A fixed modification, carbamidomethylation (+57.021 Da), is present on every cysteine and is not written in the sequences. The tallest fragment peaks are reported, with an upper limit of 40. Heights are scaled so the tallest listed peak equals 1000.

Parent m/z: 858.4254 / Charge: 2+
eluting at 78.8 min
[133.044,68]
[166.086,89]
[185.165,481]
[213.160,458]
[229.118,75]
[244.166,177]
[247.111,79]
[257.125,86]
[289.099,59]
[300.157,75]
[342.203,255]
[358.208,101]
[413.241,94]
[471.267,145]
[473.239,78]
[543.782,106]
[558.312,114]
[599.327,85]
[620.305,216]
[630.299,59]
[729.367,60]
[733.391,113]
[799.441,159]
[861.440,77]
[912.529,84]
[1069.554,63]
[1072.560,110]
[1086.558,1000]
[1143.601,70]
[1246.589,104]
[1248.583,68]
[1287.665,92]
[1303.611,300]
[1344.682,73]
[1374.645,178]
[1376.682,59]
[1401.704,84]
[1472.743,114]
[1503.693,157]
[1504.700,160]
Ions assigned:
ion	m/z
y2	244.166
y3	358.208
y4	473.239
y5	620.305
y6	733.391
y7	861.440
y9	1086.558
y9++	543.782
y10	1246.589
y11	1303.611
y12	1374.645
y13	1503.693
b2	213.160
b3	342.203
b4	413.241
a2	185.165
internal VE	229.118
internal QQ	257.125
internal AGC	289.099
internal VEA	300.157
immonium C(cam)	133.044
y13 isotope	1504.700
Assignment: IVEAGCPQQIFDNPK [secure]
Formula: C75H118N20O24S
Intensity explained: 73%
Neutral mass: 1714.836 Da

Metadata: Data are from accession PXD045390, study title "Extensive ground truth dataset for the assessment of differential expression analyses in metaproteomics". Enzyme used for proteolysis: trypsin. Mass spectrometer Orbitrap Exploris 480, fragmentation HCD.